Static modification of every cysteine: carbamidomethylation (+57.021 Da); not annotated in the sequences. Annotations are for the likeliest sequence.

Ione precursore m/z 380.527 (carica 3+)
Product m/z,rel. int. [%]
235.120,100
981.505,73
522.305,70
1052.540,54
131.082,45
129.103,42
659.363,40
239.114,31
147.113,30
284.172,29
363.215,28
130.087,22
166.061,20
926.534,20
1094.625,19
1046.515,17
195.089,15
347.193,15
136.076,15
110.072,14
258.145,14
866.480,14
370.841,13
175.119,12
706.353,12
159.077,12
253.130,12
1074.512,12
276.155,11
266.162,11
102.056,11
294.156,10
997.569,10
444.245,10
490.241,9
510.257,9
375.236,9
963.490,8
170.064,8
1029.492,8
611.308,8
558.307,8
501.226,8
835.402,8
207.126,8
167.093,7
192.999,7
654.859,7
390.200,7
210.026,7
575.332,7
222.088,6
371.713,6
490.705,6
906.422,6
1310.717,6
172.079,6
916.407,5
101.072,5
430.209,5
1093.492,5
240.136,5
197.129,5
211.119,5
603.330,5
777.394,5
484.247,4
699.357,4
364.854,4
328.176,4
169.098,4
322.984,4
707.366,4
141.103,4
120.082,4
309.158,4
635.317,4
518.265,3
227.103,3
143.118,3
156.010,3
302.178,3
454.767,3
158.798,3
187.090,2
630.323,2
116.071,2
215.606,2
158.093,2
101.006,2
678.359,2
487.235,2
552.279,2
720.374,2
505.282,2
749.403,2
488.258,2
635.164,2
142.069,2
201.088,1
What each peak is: 102.056: imm(E) | 129.103: y1-H2O | 130.087: y1-NH3 | 131.082: a2 | 136.076: imm(Y) | 147.113: y1 | 159.077: b2 | 215.606: b4++ | 258.145: y2-H2O | 276.155: y2 | 347.193: y3 | 430.209: b4 | 510.257: y4 | 518.265: y9-NH3++ | 611.308: y5 | 630.323: b6 | 866.480: y7 | 963.490: y8-H2O | 981.505: y8 | 1052.540: y9
Matches:
#1 SADRVTYAEK (confidence 99%)
Molecular formula: C48H78N14O18 | Theoretical neutral mass: 1138.5619 Da | Matched intensity: 34% | Cleavages seen: 9 of 9 | Species: Homo sapiens | Observed mass: 1138.559 Da

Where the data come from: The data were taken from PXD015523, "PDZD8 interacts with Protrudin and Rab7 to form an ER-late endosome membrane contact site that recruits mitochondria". The analysed material came from Homo sapiens. Sample details: strain: HCT116; material: cells; treatment: DSP crosslinking; extract: immunoprecipitation, on-bead tryptic digest. The protease used was trypsin. Acquisition was done on Q Exactive Plus. The peak lists were processed by MaxQuant, which moves fragments of known charge to their 1+ m/z.